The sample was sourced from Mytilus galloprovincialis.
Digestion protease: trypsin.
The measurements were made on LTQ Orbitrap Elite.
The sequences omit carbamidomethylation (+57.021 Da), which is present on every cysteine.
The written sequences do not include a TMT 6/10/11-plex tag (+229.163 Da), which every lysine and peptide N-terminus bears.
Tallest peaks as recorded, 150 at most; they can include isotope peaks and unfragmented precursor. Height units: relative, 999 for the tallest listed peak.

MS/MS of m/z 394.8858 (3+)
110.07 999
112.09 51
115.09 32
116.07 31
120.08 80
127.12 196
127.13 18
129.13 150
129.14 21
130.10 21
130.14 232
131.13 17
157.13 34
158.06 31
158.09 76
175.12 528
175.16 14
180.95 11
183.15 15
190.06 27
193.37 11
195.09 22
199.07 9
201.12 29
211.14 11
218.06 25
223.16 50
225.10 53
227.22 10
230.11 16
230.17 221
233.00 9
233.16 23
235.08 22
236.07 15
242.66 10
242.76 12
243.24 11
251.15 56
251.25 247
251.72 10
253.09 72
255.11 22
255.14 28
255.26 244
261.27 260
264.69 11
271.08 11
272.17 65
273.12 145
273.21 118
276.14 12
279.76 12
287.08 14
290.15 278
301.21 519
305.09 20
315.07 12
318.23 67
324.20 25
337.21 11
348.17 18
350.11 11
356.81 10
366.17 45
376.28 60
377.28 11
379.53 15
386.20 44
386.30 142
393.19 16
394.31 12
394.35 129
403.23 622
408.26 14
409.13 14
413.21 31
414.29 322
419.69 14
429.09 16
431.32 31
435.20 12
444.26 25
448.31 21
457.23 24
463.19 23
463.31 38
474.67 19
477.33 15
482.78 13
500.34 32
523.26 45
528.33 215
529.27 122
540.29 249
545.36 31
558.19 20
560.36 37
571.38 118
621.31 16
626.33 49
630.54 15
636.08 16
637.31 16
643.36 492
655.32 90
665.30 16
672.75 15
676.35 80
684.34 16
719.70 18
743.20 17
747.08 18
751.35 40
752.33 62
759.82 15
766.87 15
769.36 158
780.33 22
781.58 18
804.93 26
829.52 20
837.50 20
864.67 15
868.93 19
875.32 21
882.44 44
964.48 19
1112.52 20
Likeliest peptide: AINDHLDR (firm)
PTMs: only the fixed ones
Elemental formula: C47[13C]4H84N15[15N]O16
Share of listed intensity explained: 68%
Backbone bonds with an ion: 7 of 7
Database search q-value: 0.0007
Precursor neutral mass: 1181.636 Da
Fragment assignments: imm(H) (110.07), imm(R-NH3) (112.09), tag reporter (127.12), tag reporter (127.13), tag reporter (129.13), tag reporter (129.14), tag reporter (130.14), y1-NH3 (158.09), y1 (175.12), int. HL-CO (223.16), int. DH-CO (225.10), intact tag (230.17), int. HL (251.15), int. DH (253.09), y2-NH3 (273.12), a1 (273.21), y2 (290.15), b1 (301.21), int. DHL (366.17), y3-NH3 (386.20), a2 (386.30), y3 (403.23), b2 (414.29), a3 (500.34), y4-NH3 (523.26), b3 (528.33), y4 (540.29), b4-NH3 (626.33), y5-H2O (637.31), b4 (643.36), y5 (655.32), y6-H2O (751.35), y6-NH3 (752.33), y6 (769.36), y7 (882.44)